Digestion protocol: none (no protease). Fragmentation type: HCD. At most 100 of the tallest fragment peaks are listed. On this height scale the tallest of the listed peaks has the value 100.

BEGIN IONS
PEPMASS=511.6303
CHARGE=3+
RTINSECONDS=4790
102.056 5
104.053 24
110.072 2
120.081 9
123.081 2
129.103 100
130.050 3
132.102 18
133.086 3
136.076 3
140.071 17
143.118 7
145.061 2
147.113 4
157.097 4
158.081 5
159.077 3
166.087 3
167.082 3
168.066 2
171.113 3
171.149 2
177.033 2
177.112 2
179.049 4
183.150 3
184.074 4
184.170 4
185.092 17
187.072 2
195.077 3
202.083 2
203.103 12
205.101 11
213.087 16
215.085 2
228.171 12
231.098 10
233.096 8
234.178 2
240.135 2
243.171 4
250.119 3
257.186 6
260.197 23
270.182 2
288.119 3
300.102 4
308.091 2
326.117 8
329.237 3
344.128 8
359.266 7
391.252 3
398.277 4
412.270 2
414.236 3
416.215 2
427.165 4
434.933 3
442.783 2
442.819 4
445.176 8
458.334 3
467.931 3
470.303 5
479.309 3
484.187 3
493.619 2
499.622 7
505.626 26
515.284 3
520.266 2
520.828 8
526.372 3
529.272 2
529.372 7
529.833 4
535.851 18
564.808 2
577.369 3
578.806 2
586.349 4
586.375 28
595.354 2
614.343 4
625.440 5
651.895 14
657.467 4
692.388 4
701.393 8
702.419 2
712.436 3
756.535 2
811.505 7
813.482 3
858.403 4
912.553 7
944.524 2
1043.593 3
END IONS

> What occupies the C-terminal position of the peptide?
L/I, that is, leucine or isoleucine.

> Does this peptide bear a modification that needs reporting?
None.

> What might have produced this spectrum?
ETMTGEKVKAVVKL (0.99)

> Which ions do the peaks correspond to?
y1+ (132.102) | y2+ (260.197) | y3+ (359.266) | y4+ (458.334) | y5+ (529.372) | y6+ (657.467) | y6++ (329.237) | y7+ (756.535) | y8++ (442.819) | y10++ (535.851) | y11++ (586.375) | y11+++ (391.252) | y12++ (651.895) | y12+++ (434.933) | y13++ (702.419) | b2+ (231.098) | b13++ (701.393) | y2-NH3+ (243.171) | y11-H2O++ (577.369) | b2-H2O+ (213.087) | b3-H2O+ (344.128) | b4-H2O+ (445.176) | b8-H2O+ (858.403) | b10-H2O++ (529.272) | b11-H2O++ (578.806) | b13-H2O++ (692.388) | a1+ (102.056) | a2+ (203.103) | precursor-H2O+++ (505.626) | AV-CO internal (143.118) | TG internal (159.077) | AV internal (171.113) | GE internal (187.072) | TM-CO internal (205.101) | TM-H2O internal (215.085) | KV internal (228.171) | TM internal (233.096) | AVV internal (270.182) | TGE internal (288.119) | VKAV internal (398.277) | GEKV internal (414.236) | TGEK internal (416.215) | imm(M) (104.053)